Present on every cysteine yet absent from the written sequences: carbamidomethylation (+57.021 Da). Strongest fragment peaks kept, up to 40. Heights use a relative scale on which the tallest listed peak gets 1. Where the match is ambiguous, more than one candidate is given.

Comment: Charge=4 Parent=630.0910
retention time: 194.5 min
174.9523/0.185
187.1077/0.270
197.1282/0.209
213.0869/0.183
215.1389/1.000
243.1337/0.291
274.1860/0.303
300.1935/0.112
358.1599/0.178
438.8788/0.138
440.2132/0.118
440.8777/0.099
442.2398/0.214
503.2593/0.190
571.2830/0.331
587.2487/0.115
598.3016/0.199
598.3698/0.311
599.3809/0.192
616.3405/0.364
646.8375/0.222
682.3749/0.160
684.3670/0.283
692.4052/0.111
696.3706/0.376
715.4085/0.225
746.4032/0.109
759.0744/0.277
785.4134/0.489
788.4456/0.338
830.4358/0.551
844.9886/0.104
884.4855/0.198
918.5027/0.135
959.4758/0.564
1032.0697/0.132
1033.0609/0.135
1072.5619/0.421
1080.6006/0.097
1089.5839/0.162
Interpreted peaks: int PV = 197.1282, int PD = 213.0869, a2 = 215.1389, b2 = 243.1337, int VVT = 300.1935, int PDGGL = 440.2132, y4 = 442.2398, y5 = 571.2830, int PDGGLM(ox) = 587.2487, y6 = 684.3670, int PLREPV = 692.4052, y21+++ = 759.0744, y7 = 785.4134, y14++ = 788.4456, y15++ = 844.9886, y8 = 884.4855, y16++ = 918.5027, y19++ = 1032.0697, y10 = 1080.6006, y20++ = 1089.5839
Assignment: EIPDGGLM(ox)LPLREPVVTLEGHTK
Confidence in the match: very strong
Mods: oxidation on M8 | Elemental formula: C111H185N29O35S | Monoisotopic mass: 2516.3309 Da | Bonds covered: 12 of 22 | Protein: Coronin-1A (CORO1A, P31146) | Species: Homo sapiens

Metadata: The sample analysed here came from Homo sapiens. Recorded for this sample: material: peripheral blood mononuclear cell nuclear extract; treatment: none (nuclear proteome); extract: nuclear extract, FASP digest; method: label-free, UPS2 spike-in. The technique used to fragment the peptides was HCD.